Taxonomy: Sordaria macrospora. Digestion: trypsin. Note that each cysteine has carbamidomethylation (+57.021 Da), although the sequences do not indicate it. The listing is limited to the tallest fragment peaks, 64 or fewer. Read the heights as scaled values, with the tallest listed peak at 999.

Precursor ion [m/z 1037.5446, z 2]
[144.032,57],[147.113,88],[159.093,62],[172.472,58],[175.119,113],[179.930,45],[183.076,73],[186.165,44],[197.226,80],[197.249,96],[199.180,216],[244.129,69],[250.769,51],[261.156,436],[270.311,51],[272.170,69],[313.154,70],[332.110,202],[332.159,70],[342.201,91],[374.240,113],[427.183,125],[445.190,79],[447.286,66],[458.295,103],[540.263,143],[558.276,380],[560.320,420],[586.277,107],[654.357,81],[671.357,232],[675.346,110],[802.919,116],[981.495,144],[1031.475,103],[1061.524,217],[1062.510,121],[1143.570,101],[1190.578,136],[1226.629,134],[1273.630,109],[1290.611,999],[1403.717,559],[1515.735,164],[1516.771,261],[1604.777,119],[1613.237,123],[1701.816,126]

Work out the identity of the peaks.
147.11 y1 +K | 261.16 y2 +N | 374.24 y3 +L | 560.32 y4 +W | 675.35 y5 +D | 1061.52 y8 +EEK | 1403.72 y11 +LTQ | 342.20 b3 +LID | 558.28 b5 +ES | 671.36 b6 +L | 244.13 y2-NH3 | 540.26 b5-H2O | 199.18 a2 | 332.11 internal-DES | 445.19 internal-IDES | 159.09 immonium W

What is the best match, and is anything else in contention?
LIDESLLTQEEKDWLNK [high, 99%]